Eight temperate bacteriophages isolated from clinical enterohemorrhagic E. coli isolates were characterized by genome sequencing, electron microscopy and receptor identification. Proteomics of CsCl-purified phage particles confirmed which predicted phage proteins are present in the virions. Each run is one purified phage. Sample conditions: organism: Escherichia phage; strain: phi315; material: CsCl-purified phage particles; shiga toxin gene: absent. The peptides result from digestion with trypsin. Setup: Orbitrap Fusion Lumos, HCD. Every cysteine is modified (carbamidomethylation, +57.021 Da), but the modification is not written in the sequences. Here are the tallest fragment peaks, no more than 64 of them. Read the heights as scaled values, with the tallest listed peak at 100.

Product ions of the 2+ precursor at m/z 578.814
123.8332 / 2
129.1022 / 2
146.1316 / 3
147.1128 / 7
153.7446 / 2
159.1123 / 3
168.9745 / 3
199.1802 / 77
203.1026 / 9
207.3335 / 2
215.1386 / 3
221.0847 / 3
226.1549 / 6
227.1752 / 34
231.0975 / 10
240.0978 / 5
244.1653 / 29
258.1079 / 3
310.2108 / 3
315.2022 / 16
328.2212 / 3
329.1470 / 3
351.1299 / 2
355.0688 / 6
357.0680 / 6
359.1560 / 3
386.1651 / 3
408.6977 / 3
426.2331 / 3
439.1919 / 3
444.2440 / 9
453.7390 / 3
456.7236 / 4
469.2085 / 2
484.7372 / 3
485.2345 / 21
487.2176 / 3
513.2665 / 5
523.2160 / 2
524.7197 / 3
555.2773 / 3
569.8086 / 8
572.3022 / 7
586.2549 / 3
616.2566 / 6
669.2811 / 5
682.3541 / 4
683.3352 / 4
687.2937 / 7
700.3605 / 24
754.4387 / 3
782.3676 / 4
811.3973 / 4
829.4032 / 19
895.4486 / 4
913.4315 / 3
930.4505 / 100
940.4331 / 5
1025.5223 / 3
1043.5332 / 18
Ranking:
1) ILTEQQEAPK, 99%
Elemental formula: C50H85N13O18 | Monoisotopic mass: 1155.6136 Da | Neutral mass: 1155.613 Da
Peak annotations:
mz,ion
129.1022,y1-18
147.1128,y1
199.1802,a2
203.1026,TE-28 internal
215.1386,LT internal
226.1549,y2-18
227.1752,b2
231.0975,TE internal
240.0978,EQ-18 internal
244.1653,y2
258.1079,EQ internal
310.2108,b3-18
315.2022,y3
328.2212,b3
329.1470,QEA internal
359.1560,TEQ internal
386.1651,EQQ internal
426.2331,y4-18
444.2440,y4
456.7236,y8-18(2+)
513.2665,y9-18(2+)
555.2773,y5-17
569.8086,precursor-18(2+)
572.3022,y5
682.3541,y6-18
683.3352,y6-17
700.3605,y6
811.3973,y7-18
829.4032,y7
895.4486,b8-18
913.4315,y8-17
930.4505,y8
1025.5223,y9-18
1043.5332,y9